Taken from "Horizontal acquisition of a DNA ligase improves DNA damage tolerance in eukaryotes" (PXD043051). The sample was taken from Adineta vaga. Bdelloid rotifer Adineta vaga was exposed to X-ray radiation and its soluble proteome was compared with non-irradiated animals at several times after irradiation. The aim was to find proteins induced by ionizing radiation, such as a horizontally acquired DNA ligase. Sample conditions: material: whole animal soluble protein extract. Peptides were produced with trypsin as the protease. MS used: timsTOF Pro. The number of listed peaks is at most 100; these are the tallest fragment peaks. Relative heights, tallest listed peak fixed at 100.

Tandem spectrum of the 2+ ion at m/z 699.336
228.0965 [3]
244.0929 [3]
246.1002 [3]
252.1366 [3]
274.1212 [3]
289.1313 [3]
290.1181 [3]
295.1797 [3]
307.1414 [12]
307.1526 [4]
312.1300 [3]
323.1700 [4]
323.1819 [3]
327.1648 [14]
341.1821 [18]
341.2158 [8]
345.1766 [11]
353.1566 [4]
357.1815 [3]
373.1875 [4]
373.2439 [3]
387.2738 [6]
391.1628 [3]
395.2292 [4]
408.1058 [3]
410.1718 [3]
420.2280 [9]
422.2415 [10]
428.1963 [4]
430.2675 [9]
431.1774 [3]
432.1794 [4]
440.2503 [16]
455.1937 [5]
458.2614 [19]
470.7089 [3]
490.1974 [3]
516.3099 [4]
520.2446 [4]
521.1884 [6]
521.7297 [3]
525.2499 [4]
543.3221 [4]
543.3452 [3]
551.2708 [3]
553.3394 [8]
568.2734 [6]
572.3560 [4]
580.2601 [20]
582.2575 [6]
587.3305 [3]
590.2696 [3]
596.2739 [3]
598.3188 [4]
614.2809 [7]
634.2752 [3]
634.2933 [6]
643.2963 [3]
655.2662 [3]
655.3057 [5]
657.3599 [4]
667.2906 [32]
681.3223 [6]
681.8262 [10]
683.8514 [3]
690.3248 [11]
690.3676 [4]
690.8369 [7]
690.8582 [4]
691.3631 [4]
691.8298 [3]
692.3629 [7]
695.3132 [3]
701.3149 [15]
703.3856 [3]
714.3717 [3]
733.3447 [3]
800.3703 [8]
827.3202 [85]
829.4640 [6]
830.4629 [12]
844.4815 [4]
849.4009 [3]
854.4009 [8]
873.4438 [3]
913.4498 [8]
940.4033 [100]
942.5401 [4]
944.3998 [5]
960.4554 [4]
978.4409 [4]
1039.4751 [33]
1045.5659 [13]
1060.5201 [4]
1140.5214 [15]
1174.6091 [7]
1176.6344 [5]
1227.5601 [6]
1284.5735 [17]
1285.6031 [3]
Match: IGSTVLC(+57.02)SC(+57.02)LC(+57.02)K [99%]
Modifications: carbamidomethylation on C7, carbamidomethylation on C9 and carbamidomethylation on C11 | Elemental formula: C56H100N16O19S3 | Matched intensity: 56% | Backbone bonds with an ion: 10 of 11 | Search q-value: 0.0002 | Residues the ladder does not order: C11-K12
Fragment annotation: 307.14 y2, 420.23 y3, 580.26 y4, 667.29 y5, 827.32 y6, 940.40 y7, 470.71 y7^2, 1039.48 y8, 520.24 y8^2, 1140.52 y9, 1227.56 y10, 614.28 y10^2, 1284.57 y11, 458.26 b5, 978.44 b9, 289.13 y2-H2O, 290.12 y2-NH3, 634.28 y11-NH3^2, 341.18 b4-H2O, 440.25 b5-H2O, 553.34 b6-H2O, 430.27 a5, 690.32 precursor-H2O^2, 274.12 internal LC(+57.02), 345.18 internal GSTV, 521.19 internal LC(+57.02)SC(+57.02)